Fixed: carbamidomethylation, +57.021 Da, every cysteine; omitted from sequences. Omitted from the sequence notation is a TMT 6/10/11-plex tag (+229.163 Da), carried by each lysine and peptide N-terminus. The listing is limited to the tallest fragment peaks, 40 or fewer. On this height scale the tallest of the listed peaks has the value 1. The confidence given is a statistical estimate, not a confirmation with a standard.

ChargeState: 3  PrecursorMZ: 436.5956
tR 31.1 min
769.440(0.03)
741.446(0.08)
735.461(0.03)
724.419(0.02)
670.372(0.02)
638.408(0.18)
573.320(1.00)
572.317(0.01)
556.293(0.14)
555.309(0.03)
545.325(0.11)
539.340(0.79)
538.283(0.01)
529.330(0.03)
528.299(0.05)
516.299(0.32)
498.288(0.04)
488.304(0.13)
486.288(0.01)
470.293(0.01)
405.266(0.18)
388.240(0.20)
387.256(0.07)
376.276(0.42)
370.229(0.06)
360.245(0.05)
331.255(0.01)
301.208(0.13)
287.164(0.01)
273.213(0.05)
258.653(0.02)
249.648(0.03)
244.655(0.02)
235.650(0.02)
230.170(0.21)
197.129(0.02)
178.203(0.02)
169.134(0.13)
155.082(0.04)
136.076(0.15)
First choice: ASQGPVYK
Reliability: near certain
Mods: only the fixed ones
Chemical formula: C54[13C]8H100N12[15N]2O16
Bond coverage: 7 of 7
Protein's organism: Mus musculus
Measured neutral mass: 1306.765 Da
What each peak is: {"376.28": "y1", "539.34": "y2", "638.41": "y3", "735.46": "y4", "301.21": "b1", "388.24": "b2", "516.30": "b3", "573.32": "b4", "670.37": "b5", "769.44": "b6", "370.23": "b2-18", "498.29": "b3-18", "555.31": "b4-18", "556.29": "b4-17", "273.21": "a1", "360.25": "a2", "488.30": "a3", "545.33": "a4", "741.45": "a6", "155.08": "GP internal", "169.13": "PV-28 internal", "197.13": "PV internal", "136.08": "imm Y", "230.17": "intact tag"}

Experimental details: This one is from Mus musculus. Proteolysis was carried out with trypsin. Mass spectrometer: Orbitrap Fusion Lumos. Fragmentation method: HCD.